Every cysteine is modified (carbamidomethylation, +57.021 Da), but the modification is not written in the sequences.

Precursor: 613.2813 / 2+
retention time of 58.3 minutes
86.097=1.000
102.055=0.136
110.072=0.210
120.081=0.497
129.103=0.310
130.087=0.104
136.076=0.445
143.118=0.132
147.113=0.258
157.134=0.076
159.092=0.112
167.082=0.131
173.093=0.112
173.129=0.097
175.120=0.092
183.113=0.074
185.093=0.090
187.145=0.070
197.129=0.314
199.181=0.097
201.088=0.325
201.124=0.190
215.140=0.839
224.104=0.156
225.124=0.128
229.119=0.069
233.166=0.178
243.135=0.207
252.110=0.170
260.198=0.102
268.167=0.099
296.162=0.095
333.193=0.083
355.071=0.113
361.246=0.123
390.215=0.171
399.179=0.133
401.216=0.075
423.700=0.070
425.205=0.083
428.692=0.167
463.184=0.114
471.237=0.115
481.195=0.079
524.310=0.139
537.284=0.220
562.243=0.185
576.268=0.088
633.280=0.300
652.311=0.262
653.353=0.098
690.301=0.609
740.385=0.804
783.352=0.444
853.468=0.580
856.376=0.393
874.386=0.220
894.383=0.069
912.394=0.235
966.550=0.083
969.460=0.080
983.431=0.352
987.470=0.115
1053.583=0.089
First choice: ELAEMDFGWK 99%
Modified residues: none
Calculated monoisotopic mass: 1224.5485 Da
Precursor error: -0.4 ppm
Share of listed intensity explained: 41%
Backbone bonds with an ion: 8 of 9
Order not fixed by the main ion series: E1-L2
Assigned peaks:
86.097=1.000 = imm(L/I)
102.055=0.136 = a1
110.072=0.210 = n/a
120.081=0.497 = imm(F)
129.103=0.310 = y1-H2O
130.087=0.104 = y1-NH3
136.076=0.445 = n/a
143.118=0.132 = n/a
147.113=0.258 = y1
157.134=0.076 = n/a
159.092=0.112 = imm(W)
167.082=0.131 = n/a
173.093=0.112 = n/a
173.129=0.097 = n/a
175.120=0.092 = n/a
183.113=0.074 = n/a
185.093=0.090 = n/a
187.145=0.070 = n/a
197.129=0.314 = n/a
199.181=0.097 = n/a
201.088=0.325 = n/a
201.124=0.190 = n/a
215.140=0.839 = a2
224.104=0.156 = n/a
225.124=0.128 = b2-H2O
229.119=0.069 = n/a
233.166=0.178 = n/a
243.135=0.207 = b2
252.110=0.170 = n/a
260.198=0.102 = n/a
268.167=0.099 = n/a
296.162=0.095 = b3-H2O
333.193=0.083 = y2
355.071=0.113 = n/a
361.246=0.123 = n/a
390.215=0.171 = y3
399.179=0.133 = n/a
401.216=0.075 = n/a
423.700=0.070 = n/a
425.205=0.083 = b4-H2O
428.692=0.167 = n/a
463.184=0.114 = n/a
471.237=0.115 = n/a
481.195=0.079 = n/a
524.310=0.139 = n/a
537.284=0.220 = y4
562.243=0.185 = n/a
576.268=0.088 = n/a
633.280=0.300 = n/a
652.311=0.262 = y5
653.353=0.098 = n/a
690.301=0.609 = n/a
740.385=0.804 = n/a
783.352=0.444 = y6
853.468=0.580 = n/a
856.376=0.393 = n/a
874.386=0.220 = n/a
894.383=0.069 = y7-H2O
912.394=0.235 = y7
966.550=0.083 = n/a
969.460=0.080 = n/a
983.431=0.352 = y8
987.470=0.115 = n/a
1053.583=0.089 = n/a
Likely interfering peptide: HNFYAGPSILSEYTIK/3 at m/z 613.98, with b2 at 252.110 | y2 at 260.198 | y3 at 361.246 | b3 at 399.179 | y4 at 524.310 | b4 at 562.243 | b5 at 633.280 | y5 at 653.353 | b6 at 690.301 | y6 at 740.385 | y7 at 853.468 | b8 at 874.386 | y8 at 966.550 | b9 at 987.470 | y9 at 1053.583

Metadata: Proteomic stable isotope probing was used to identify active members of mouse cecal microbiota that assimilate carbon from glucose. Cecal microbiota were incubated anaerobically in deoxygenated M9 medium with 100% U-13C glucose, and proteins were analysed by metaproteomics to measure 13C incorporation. The proteins underwent trypsin digestion. Instrument: Orbitrap Fusion Lumos (fragmentation by HCD).